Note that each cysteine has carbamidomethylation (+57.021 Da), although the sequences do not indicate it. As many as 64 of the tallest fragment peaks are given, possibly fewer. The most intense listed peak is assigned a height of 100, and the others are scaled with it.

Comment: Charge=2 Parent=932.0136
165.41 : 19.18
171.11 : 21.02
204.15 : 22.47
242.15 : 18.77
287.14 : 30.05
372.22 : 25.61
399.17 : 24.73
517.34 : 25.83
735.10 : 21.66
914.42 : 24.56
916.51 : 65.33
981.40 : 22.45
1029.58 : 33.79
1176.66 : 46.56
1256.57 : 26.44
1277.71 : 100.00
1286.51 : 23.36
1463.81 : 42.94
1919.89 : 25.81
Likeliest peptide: TAGGISVTFLGENVVTGLK 90%
Chemical formula: C83H139N21O27
Mass error: -1.2 ppm
Explained intensity: 53%
Cleavages seen: 6 of 18
Neutral mass: 1862.013 Da
Residues the ladder does not order: T1-G4, S6-V7, F9-L10, G11-V14, V15-K19
Fragment ions:
171.11,int. GI
287.14,b4
517.34,y5
916.51,y9
1176.66,y11
1277.71,y12
1463.81,y14

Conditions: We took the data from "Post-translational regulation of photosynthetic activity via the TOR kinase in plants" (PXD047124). The specimen is from Nicotiana benthamiana. Experimental condition: material: leaf; treatment: biotin labelling; extract: streptavidin enrichment of biotinylated proteins. The proteins underwent trypsin digestion. Spectra were recorded on Q Exactive using HCD fragmentation.